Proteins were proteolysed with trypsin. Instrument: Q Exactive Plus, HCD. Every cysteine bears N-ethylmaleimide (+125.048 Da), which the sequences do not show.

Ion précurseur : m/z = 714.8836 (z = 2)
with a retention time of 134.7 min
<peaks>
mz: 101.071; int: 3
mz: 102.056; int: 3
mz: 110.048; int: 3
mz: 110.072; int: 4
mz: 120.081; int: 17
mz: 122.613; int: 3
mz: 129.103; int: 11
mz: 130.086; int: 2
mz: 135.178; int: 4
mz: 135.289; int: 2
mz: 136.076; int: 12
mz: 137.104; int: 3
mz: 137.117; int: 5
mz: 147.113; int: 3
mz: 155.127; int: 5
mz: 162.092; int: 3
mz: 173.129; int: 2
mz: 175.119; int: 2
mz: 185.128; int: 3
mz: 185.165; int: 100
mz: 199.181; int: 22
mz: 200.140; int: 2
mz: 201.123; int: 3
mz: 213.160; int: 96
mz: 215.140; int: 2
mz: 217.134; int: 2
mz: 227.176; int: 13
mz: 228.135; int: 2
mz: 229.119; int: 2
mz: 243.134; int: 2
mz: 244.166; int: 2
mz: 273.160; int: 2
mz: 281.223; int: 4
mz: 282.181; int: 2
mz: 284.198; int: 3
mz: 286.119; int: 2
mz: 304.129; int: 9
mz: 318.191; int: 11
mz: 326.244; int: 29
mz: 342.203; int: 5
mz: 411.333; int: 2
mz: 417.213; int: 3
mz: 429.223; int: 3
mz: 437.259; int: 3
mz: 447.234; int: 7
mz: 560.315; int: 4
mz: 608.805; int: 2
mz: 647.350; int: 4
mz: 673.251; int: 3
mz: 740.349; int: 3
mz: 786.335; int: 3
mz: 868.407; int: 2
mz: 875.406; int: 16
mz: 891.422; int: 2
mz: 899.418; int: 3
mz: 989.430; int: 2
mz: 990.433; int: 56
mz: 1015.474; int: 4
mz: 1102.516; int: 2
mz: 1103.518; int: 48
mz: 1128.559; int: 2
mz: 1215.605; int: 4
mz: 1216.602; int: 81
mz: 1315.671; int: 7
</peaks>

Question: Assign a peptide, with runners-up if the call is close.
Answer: IVLLDCSLEYK[Label:13C(6)15N(2)] 0.99

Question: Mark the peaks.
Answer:
y1	155.127
y2	318.191
y3	447.234
y4	560.315
y5	647.350
y6	875.406
y7	990.433
y8	1103.518
y9	1216.602
y9^2+	608.805
y10	1315.671
b2	213.160
b3	326.244
y1-18	137.117
y3-18	429.223
a2	185.165
internal SL-28	173.129
internal LL-28	199.181
internal SL	201.123
internal LE-28	215.140
internal LL	227.176
internal LD	229.119
internal LE	243.134
internal LLD	342.203
immonium E	102.056
immonium Y	136.076